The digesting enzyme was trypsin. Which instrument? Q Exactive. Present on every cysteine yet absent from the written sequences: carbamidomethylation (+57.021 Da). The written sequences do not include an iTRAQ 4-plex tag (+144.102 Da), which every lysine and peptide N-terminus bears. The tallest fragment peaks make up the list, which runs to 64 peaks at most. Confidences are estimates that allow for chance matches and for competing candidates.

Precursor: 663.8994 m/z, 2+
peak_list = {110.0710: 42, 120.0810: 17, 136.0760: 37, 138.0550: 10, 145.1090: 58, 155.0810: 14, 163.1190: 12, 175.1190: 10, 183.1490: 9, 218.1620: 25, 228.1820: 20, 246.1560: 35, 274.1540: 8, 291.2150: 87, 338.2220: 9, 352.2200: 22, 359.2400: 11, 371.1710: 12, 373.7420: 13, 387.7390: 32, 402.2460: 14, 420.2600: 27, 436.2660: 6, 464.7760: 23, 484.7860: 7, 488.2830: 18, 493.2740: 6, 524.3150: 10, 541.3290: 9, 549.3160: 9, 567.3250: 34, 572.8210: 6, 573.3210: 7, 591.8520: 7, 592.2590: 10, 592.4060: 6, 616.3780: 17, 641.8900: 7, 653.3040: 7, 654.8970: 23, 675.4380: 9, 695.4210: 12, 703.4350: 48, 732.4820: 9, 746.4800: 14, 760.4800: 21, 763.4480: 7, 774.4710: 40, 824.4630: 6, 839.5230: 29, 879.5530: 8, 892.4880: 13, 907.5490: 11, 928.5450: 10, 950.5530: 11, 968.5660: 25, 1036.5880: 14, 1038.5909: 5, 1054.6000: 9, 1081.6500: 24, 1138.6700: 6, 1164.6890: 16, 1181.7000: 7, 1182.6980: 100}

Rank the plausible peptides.
TIEKFEK [near certain]

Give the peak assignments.
291.2150 y1, 145.1090 cleaved tag, 246.1560 b1, 567.3250 y3, 839.5230 y4, 420.2600 y2, 968.5660 y5, 218.1620 a1, 1081.6500 y6, 654.8970 precursor-H2O 2+, 760.4800 b4, 488.2830 b3, 120.0810 imm F, 1036.5880 b6, 402.2460 y2-H2O, 907.5490 b5, 359.2400 b2, 950.5530 y5-H2O, 549.3160 y3-H2O, 732.4820 a4, 541.3290 y6 2+, 879.5530 a5, 484.7860 y5 2+

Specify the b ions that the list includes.
b1, b2, b3, b4, b5 and b6.